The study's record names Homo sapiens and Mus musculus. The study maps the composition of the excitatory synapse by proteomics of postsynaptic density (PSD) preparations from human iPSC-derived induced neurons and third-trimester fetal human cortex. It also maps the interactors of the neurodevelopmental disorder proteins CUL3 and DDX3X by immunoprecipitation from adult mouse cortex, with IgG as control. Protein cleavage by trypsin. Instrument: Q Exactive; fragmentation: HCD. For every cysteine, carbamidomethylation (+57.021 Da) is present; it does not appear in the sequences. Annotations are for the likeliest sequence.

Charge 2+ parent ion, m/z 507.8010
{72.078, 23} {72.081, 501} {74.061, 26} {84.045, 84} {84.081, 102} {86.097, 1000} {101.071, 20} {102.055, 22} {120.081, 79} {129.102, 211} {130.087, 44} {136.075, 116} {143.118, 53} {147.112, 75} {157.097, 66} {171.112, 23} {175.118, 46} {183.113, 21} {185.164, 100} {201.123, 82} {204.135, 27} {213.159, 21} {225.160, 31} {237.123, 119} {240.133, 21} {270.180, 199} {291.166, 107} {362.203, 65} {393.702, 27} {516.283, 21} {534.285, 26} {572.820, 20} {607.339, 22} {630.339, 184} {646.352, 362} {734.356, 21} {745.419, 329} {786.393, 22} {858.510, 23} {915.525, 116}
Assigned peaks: 147.112 = y1 +K; 204.135 = y2 +G; 291.166 = y3 +S; 362.203 = y4 +A; 646.352 = y7 +GNL; 745.419 = y8 +V; 858.510 = y9 +I; 915.525 = y10 +G; 157.097 = b2 +VG; 270.180 = b3 +I; 130.087 = y1-NH3; 129.102 = a2; 143.118 = int(GI-CO); 171.112 = int(GI); 185.164 = int(IV-CO); 213.159 = int(IV); 72.081 = immonium V; 84.081 = immonium K-NH3; 86.097 = immonium L/I
Leading candidate: VGIVGNLASGK
Certainty: high, 99%
PTMs: none; Formula: C44H79N13O14; Precursor mass error: +0.5 ppm; Bond coverage: 8 of 10